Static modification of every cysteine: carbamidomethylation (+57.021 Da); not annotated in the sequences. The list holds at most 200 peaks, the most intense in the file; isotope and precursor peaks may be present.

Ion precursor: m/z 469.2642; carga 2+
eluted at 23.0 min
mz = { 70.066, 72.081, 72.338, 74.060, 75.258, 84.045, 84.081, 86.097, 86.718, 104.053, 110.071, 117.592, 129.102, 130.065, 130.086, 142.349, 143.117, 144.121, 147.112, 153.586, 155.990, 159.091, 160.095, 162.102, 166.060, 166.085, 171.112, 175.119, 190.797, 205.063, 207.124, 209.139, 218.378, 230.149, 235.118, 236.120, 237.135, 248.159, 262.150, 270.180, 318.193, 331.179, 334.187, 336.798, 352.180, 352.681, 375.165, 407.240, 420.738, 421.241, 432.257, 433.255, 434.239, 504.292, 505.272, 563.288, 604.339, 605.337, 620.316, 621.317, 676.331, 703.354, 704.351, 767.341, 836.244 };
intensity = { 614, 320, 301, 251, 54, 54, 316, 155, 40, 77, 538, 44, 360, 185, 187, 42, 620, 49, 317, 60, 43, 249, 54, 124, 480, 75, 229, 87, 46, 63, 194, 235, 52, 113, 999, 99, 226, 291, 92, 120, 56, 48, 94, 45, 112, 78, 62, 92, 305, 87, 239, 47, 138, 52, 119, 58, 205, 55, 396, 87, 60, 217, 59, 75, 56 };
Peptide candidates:
  PHVVAWTK - very high
Mods: none
Monoisotopic mass: 936.5181 Da
Precursor mass error: -4.6 ppm
Matched intensity: 67%
Cleavages seen: 7 of 7
Source protein: Uncharacterized protein (NITMOv2_2235, A0A0K2GCG4)
Species: Nitrospira moscoviensis
Measured neutral mass: 936.514 Da
Order not shown by the fragments: none
Peak labels: 70.07: Imm-P, 72.08: Imm-V, 74.06: Imm-T, 84.08: Imm-K-NH3, 110.07: Imm-H, 129.10: y1-H2O, 130.09: y1-NH3, 143.12: internal-VA-CO, 144.12: internal-VA-CO M+1, 147.11: y1, 159.09: Imm-W, 160.10: Imm-W M+1, 171.11: internal-VA, 207.12: a2, 209.14: internal-HV-CO, 230.15: y2-H2O, 235.12: b2, 236.12: b2 M+1, 237.14: internal-HV, 248.16: y2, 270.18: internal-VVA, 334.19: b3, 407.24: internal-HVVA, 420.74: y7^2+, 421.24: y7^2+ M+1, 433.26: b4, 434.24: y3, 504.29: b5, 505.27: y4, 604.34: y5

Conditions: Taxon: Nitrospira moscoviensis. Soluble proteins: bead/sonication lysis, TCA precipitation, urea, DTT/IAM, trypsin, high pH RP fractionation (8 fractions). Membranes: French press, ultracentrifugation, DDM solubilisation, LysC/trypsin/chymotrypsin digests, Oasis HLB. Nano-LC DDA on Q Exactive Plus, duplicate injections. Sample conditions: run type: fraction series; strain: M-1; genome: NZ_CP011801.1; material: cells; medium: NOB mineral salts medium with nitrite; setting: membrane bioreactor, steady state; extract: soluble protein fraction, high pH reversed-phase fractionated; fraction: high pH fraction 5. Digestion enzyme: trypsin.